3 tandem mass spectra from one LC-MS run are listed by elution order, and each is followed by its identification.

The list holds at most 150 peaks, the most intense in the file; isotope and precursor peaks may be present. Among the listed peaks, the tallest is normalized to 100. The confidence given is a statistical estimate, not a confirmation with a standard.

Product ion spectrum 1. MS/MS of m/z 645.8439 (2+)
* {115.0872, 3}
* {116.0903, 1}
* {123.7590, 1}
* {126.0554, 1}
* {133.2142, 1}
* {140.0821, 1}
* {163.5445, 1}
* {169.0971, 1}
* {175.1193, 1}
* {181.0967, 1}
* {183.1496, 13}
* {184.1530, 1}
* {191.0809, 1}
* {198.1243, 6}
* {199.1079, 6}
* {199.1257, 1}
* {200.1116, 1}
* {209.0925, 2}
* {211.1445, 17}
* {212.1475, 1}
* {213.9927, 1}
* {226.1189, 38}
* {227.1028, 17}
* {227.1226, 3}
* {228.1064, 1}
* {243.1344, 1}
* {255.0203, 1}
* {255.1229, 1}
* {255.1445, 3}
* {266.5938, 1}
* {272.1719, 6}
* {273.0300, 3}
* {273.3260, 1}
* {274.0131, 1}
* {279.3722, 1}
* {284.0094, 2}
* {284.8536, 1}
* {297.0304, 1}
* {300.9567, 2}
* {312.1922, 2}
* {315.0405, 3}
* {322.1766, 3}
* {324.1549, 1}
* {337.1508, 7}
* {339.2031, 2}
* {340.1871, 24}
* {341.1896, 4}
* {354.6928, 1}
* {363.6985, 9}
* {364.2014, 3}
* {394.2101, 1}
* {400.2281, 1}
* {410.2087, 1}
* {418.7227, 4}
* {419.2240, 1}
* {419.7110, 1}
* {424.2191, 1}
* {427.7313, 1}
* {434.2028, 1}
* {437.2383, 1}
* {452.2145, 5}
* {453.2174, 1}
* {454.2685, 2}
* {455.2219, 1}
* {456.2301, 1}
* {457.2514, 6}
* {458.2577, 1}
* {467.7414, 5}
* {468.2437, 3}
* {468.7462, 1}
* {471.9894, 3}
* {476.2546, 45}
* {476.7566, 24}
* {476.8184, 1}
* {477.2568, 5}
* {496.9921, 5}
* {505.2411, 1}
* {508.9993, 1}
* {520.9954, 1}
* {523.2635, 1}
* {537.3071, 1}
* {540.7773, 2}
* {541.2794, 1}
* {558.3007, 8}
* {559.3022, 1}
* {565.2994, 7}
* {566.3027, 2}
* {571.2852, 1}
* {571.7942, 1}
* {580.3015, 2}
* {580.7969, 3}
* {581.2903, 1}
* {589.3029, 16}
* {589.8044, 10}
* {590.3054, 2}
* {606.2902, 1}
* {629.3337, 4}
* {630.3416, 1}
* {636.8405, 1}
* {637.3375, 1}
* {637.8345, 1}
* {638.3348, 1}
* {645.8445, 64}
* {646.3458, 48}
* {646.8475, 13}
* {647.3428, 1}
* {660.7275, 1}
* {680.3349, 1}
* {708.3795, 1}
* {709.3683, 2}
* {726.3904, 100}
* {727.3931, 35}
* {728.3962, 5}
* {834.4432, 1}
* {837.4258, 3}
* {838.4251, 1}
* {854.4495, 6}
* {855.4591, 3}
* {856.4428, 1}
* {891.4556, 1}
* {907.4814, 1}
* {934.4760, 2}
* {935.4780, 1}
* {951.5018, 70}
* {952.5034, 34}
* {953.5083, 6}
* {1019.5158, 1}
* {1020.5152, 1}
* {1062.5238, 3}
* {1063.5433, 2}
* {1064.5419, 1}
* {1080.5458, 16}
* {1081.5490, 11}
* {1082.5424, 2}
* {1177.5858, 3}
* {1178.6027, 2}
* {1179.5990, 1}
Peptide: LPEPQPATGQPR
Match probability: 0.99
Mods: none
Elemental formula: C56H91N17O18
Calculated monoisotopic mass: 1289.6728 Da
Source protein: Protocadherin-12 (PCDH12, Q9NPG4)
Fragment assignments: 169.0971 [internal PA], 175.1193 [y1], 183.1496 [a2], 184.1530 [a2 iso1], 198.1243 [internal PQ-CO], 199.1079 [internal PE-CO], 199.1257 [internal PQ-CO iso1], 200.1116 [internal PE-CO iso1], 209.0925 [internal PE-H2O], 211.1445 [b2], 212.1475 [b2 iso1], 226.1189 [internal PQ], 227.1028 [internal PE], 227.1226 [internal PQ iso1], 228.1064 [internal PE iso1], 255.1445 [y2-NH3], 272.1719 [y2], 312.1922 [a3], 322.1766 [b3-H2O], 324.1549 [internal PEP], 340.1871 [b3], 341.1896 [b3 iso1], 354.6928 [y7-H2O(2+)], 363.6985 [y7(2+)], 364.2014 [y7(2+) iso1], 394.2101 [internal PQPA], 400.2281 [y3], 418.7227 [y8-H2O(2+)], 419.2240 [y8-H2O(2+) iso1], 427.7313 [y8(2+)], 437.2383 [b4], 452.2145 [internal PEPQ], 453.2174 [internal PEPQ iso1], 455.2219 [internal PATGQ], 457.2514 [y4], 458.2577 [y4 iso1], 467.7414 [y9-NH3(2+)], 468.2437 [y9-NH3(2+) iso1], 468.7462 [y9-NH3(2+) iso2], 476.2546 [y9(2+)], 476.7566 [y9(2+) iso1], 477.2568 [y9(2+) iso2], 537.3071 [a5], 540.7773 [y10(2+)], 541.2794 [y10(2+) iso1], 558.3007 [y5], 559.3022 [y5 iso1], 565.2994 [b5], 566.3027 [b5 iso1], 580.3015 [y11-H2O(2+)], 589.3029 [y11(2+)], 589.8044 [y11(2+) iso1], 590.3054 [y11(2+) iso2], 629.3337 [y6], 630.3416 [y6 iso1], 636.8405 [p-H2O(2+)], 637.3375 [p-NH3(2+)], 637.8345 [p-NH3(2+) iso1], 638.3348 [p-NH3(2+) iso2], 645.8445 [p(2+)], 646.3458 [p(2+) iso1], 646.8475 [p(2+) iso2], 708.3795 [y7-H2O], 709.3683 [y7-NH3], 726.3904 [y7], 727.3931 [y7 iso1], 728.3962 [y7 iso2], 834.4432 [b8], 837.4258 [y8-NH3], 838.4251 [y8-NH3 iso1], 854.4495 [y8], 855.4591 [y8 iso1], 891.4556 [b9], 934.4760 [y9-NH3], 935.4780 [y9-NH3 iso1], 951.5018 [y9], 952.5034 [y9 iso1], 953.5083 [y9 iso2], 1019.5158 [b10], 1020.5152 [b10 iso1], 1080.5458 [y10], 1081.5490 [y10 iso1]

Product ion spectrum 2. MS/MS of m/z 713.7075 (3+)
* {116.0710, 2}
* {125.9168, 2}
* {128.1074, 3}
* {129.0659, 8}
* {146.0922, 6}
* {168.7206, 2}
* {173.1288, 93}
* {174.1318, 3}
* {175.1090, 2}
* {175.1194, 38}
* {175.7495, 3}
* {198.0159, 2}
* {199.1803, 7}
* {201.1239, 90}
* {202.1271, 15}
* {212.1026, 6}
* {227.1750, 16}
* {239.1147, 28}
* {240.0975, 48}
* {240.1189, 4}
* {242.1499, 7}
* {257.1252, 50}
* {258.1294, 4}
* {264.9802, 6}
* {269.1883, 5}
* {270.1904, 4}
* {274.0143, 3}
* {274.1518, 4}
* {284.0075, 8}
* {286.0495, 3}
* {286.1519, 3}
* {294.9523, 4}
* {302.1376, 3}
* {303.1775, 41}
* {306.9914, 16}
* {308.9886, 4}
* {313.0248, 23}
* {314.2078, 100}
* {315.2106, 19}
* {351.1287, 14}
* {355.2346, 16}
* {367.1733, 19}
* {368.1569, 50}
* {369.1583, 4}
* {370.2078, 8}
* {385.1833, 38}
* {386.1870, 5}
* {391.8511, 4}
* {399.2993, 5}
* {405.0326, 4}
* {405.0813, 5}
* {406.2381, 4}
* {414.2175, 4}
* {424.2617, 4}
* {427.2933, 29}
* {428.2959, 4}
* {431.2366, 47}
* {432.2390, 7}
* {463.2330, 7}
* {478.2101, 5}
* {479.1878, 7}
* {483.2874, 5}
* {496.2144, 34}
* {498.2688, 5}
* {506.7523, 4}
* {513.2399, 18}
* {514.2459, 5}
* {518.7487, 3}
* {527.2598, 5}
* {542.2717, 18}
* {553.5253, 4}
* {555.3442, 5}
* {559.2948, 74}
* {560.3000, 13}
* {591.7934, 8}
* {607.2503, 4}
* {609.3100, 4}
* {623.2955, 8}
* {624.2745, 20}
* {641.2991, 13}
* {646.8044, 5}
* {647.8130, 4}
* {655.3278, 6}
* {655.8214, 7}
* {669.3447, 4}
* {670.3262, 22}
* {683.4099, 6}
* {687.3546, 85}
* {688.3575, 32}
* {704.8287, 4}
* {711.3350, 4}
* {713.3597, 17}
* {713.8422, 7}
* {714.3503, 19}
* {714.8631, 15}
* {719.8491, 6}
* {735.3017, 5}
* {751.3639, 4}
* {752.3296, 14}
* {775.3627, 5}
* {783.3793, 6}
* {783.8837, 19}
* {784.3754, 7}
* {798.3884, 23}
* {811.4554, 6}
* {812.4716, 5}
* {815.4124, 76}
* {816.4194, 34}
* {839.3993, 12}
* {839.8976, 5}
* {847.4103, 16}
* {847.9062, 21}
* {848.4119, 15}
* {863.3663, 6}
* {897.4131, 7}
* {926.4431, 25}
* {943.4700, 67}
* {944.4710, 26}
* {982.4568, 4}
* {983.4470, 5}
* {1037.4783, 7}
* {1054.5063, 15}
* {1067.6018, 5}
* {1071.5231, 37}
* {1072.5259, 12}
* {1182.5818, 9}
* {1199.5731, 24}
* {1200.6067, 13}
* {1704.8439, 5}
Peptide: (+42.01)-TGGRGGAAAGRGGKQQQQQQR
Match probability: 0.90
Mods: acetylation on the N-terminus
Elemental formula: C83H143N37O30
Calculated monoisotopic mass: 2138.0802 Da
Fragment assignments: 116.0710 [a1], 175.1194 [y1], 240.0975 [b3-H2O], 257.1252 [internal GGAA], 258.1294 [internal GGAA iso1], 286.1519 [y2-NH3], 303.1775 [y2], 385.1833 [internal QQQ], 386.1870 [internal QQQ iso1], 431.2366 [y3], 432.2390 [y3 iso1], 513.2399 [internal QQQQ], 514.2459 [internal QQQQ iso1], 542.2717 [y4-NH3], 559.2948 [y4], 560.3000 [y4 iso1], 670.3262 [b8], 687.3546 [y5], 688.3575 [y5 iso1], 798.3884 [b10], 815.4124 [y6], 816.4194 [y6 iso1], 926.4431 [y7-NH3], 943.4700 [y7], 944.4710 [y7 iso1]

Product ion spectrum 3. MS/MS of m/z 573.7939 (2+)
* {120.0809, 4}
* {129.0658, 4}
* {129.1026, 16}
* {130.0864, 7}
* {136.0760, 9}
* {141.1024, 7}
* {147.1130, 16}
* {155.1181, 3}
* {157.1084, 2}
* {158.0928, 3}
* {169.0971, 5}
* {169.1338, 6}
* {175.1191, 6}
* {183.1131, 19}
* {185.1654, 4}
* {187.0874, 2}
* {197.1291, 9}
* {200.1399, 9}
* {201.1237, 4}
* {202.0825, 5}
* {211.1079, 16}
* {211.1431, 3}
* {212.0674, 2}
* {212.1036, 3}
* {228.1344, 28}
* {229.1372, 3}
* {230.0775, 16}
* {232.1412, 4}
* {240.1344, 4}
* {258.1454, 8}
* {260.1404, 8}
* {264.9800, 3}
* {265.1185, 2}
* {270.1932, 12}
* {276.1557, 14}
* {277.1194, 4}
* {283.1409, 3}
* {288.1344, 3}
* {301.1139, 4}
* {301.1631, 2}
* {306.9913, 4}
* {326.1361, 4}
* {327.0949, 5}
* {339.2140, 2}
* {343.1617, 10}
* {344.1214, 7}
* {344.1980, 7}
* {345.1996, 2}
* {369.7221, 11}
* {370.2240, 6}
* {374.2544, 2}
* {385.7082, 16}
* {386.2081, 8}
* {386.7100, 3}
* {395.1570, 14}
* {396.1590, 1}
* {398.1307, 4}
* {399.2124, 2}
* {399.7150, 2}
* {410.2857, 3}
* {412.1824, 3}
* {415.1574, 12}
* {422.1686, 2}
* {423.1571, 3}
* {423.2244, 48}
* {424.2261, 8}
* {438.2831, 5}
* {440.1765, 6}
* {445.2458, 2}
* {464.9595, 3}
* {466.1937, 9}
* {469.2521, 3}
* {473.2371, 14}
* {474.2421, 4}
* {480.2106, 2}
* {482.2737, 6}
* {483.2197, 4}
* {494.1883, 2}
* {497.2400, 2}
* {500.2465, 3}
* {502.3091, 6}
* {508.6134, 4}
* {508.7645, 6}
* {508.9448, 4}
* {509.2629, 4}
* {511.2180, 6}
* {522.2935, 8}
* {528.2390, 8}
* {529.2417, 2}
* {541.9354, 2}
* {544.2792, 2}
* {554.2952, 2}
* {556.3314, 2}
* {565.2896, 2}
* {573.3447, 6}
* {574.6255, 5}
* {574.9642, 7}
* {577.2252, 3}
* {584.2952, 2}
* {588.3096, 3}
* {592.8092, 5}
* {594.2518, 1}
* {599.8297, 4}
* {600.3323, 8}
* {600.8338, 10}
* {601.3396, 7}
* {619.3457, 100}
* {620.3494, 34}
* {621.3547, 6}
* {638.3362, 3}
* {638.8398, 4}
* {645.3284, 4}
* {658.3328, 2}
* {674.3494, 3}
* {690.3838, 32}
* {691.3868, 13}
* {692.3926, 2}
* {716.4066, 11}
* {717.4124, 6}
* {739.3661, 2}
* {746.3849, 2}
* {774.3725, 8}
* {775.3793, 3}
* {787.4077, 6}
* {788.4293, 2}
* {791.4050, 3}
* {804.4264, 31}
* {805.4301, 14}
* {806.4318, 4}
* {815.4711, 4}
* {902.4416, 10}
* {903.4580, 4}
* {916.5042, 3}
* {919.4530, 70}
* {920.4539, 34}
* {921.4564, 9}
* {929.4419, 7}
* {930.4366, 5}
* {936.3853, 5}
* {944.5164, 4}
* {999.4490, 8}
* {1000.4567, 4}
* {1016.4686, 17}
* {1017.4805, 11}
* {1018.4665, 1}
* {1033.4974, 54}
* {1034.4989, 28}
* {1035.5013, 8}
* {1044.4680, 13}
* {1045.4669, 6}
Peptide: INDNAPVFEK
Match probability: 0.99
Mods: none
Elemental formula: C51H79N13O17
Calculated monoisotopic mass: 1145.5717 Da
Source protein: Protocadherin-12 (PCDH12, Q9NPG4)
Fragment assignments: 120.0809 [imm. F], 129.1026 [y1-H2O], 130.0864 [y1-NH3], 141.1024 [internal AP-CO], 147.1130 [y1], 169.0971 [internal AP], 169.1338 [internal PV-CO], 197.1291 [internal PV], 200.1399 [a2], 202.0825 [internal ND-CO], 211.1079 [b2-NH3], 228.1344 [b2], 229.1372 [b2 iso1], 230.0775 [internal ND], 258.1454 [y2-H2O], 276.1557 [y2], 277.1194 [internal FE], 283.1409 [internal NAP], 301.1139 [internal DNA], 326.1361 [b3-NH3], 343.1617 [b3], 344.1214 [internal NDN], 344.1980 [internal PVF], 345.1996 [internal PVF iso1], 415.1574 [internal NDNA], 423.2244 [y3], 424.2261 [y3 iso1], 440.1765 [b4-NH3], 473.2371 [internal PVFE], 474.2421 [internal PVFE iso1], 500.2465 [a5], 511.2180 [b5-NH3], 522.2935 [y4], 528.2390 [b5], 529.2417 [b5 iso1], 619.3457 [y5], 620.3494 [y5 iso1], 621.3547 [y5 iso2], 690.3838 [y6], 691.3868 [y6 iso1], 692.3926 [y6 iso2], 804.4264 [y7], 805.4301 [y7 iso1], 806.4318 [y7 iso2], 919.4530 [y8], 920.4539 [y8 iso1], 921.4564 [y8 iso2], 1016.4686 [y9-NH3], 1017.4805 [y9-NH3 iso1], 1033.4974 [y9], 1034.4989 [y9 iso1], 1035.5013 [y9 iso2]

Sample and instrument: Sample organism: Homo sapiens. Spectra were acquired by HCD fragmentation.